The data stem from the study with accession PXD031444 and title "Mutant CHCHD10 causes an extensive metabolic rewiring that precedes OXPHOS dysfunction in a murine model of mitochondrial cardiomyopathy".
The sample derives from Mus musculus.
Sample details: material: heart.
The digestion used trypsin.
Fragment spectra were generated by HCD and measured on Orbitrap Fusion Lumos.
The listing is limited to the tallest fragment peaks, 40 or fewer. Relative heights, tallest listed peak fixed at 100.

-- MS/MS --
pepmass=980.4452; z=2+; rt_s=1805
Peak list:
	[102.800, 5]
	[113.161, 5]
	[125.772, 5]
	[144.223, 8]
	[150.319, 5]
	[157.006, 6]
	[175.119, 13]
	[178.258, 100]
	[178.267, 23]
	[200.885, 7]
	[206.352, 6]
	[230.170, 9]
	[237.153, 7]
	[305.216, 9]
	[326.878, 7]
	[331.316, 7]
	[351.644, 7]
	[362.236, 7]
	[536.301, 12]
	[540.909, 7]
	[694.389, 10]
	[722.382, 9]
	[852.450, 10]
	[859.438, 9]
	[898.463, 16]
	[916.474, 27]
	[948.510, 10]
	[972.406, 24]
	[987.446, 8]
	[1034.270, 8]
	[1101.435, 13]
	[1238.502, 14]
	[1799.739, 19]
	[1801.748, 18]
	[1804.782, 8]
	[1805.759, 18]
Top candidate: (tmtpro)-GSSWHETC(cam)FTC(cam)QR [high]
PTMs: a TMTpro tag on the N-terminus, carbamidomethylation on C8 and carbamidomethylation on C11
Molecular formula: C76[13C]7H123N23[15N]2O26S2
Backbone bonds with an ion: 6 of 12
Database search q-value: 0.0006
Protein match: Four and a half LIM domains protein 2 (Fhl2, O70433)
Location: 119-131
Neutral mass: 1958.876 Da
Residues whose order the peaks leave open: T7-Q12
Fragment assignments: 175.119 (y1) | 972.406 (y7) | 1101.435 (y8) | 1238.502 (y9) | 362.236 (b1) | 536.301 (b3) | 722.382 (b4) | 859.438 (b5) | 694.389 (a4) | 305.216 (intact tag)